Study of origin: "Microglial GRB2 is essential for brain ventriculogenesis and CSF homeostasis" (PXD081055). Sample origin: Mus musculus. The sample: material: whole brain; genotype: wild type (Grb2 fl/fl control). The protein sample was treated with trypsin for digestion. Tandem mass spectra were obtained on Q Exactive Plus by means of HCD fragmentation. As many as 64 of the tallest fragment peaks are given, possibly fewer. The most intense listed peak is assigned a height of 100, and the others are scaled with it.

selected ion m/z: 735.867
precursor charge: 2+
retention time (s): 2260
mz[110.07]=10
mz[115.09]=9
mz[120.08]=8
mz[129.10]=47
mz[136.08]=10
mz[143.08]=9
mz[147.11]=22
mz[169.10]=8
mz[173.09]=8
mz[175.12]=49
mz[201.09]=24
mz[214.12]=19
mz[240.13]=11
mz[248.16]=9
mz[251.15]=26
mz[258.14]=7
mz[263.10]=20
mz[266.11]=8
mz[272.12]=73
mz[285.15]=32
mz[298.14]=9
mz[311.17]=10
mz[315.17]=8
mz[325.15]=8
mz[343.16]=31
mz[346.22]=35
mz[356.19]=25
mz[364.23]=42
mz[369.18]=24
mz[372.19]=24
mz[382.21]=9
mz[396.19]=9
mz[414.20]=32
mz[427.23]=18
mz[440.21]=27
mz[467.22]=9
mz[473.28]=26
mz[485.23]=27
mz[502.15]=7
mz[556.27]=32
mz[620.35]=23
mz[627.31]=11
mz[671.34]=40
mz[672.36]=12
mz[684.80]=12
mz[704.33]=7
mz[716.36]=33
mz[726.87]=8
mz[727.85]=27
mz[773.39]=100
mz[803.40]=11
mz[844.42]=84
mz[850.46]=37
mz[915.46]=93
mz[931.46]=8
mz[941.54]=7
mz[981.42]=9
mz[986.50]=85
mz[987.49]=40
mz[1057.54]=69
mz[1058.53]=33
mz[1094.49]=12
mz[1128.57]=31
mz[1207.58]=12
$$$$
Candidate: AEAAAAAAAGGGEGLQR
P(correct): 99%
Modifications: none
Formula: C59H99N21O23
Calculated mass: 1469.7223 Da
Bonds covered: 11 of 16
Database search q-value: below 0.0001
Measured neutral mass: 1469.719 Da
Annotation:
  115.09 internal AA-CO
  143.08 internal AA
  173.09 a2
  175.12 y1
  201.09 b2
  214.12 internal AAA
  272.12 b3
  285.15 internal AAAA
  315.17 a4
  325.15 b4-H2O
  343.16 b4
  396.19 b5-H2O
  414.20 b5
  467.22 b6-H2O
  473.28 y4
  485.23 b6
  556.27 b7
  627.31 b8
  716.36 y7
  726.87 p-H2O(2+)
  773.39 y8
  844.42 y9
  915.46 y10
  986.50 y11
  1057.54 y12
  1128.57 y13